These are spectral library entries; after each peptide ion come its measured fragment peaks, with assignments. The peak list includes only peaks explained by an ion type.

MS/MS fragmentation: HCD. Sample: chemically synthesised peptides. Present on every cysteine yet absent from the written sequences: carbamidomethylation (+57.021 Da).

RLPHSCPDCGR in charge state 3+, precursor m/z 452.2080
m=110.07 h=78 <immonium H>, m=112.09 h=18 <immonium R-NH3>, m=129.11 h=5 <a1>,
m=133.04 h=22 <immonium C(cam)>, m=157.11 h=9 <y1-H2O>, m=158.09 h=7 <y1-NH3>,
m=175.12 h=14 <y1>, m=207.12 h=7 <int. PH-CO>, m=213.09 h=5 <int. PD>,
m=220.07 h=4 <int. SC-CO>, m=232.14 h=7 <y2>, m=235.12 h=11 <int. PH>,
m=242.20 h=11 <a2>, m=244.14 h=4 <b4-NH3++>, m=248.07 h=7 <int. SC>,
m=252.66 h=60 <b4++>, m=270.19 h=34 <b2>, m=287.17 h=26 <b5-H2O++>,
m=296.17 h=27 <b5++>, m=302.63 h=16 <y5++>, m=350.22 h=12 <b3-NH3>,
m=367.18 h=8 <b6-H2O++>, m=367.25 h=39 <b3>, m=373.12 h=11 <int. CPD>,
m=375.14 h=10 <y3-NH3>, m=376.19 h=7 <b6++>, m=392.17 h=92 <y3>,
m=476.31 h=28 <a4>, m=482.23 h=4 <b8++>, m=485.69 h=4 <y8-H2O++>,
m=490.17 h=7 <y4-NH3>, m=504.30 h=27 <b4>, m=507.20 h=25 <y4>,
m=563.34 h=6 <a5>, m=573.32 h=8 <b5-H2O>, m=587.22 h=13 <y5-NH3>,
m=591.34 h=11 <b5>, m=604.25 h=100 <y5>, m=764.28 h=16 <y6>,
m=851.31 h=27 <y7>
Confidence: 0.99

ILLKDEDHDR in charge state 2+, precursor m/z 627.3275
m=110.07 h=7 <immonium H>, m=175.12 h=57 <y1>, m=199.18 h=84 <a2>,
m=227.18 h=90 <b2>, m=242.19 h=25 <int. LK>, m=290.14 h=9 <y2>,
m=340.26 h=7 <b3>, m=427.21 h=59 <y3>, m=448.70 h=7 <y7-H2O++>,
m=449.19 h=10 <y7-NH3++>, m=457.70 h=62 <y7++>, m=514.24 h=81 <y8++>,
m=542.23 h=14 <y4>, m=561.78 h=7 <y9-H2O++>, m=570.79 h=43 <y9++>,
m=618.32 h=11 <prec-H2O++>, m=653.27 h=6 <y5-H2O>, m=671.27 h=33 <y5>,
m=768.29 h=6 <y6-H2O>, m=769.28 h=6 <y6-NH3>, m=786.30 h=100 <y6>,
m=827.45 h=10 <b7>, m=828.44 h=10 <b7 isotope>, m=914.40 h=84 <y7>,
m=1009.46 h=6 <y8-H2O>, m=1027.48 h=72 <y8>, m=1079.53 h=9 <b9>,
m=1140.56 h=8 <y9>
Confidence: 0.99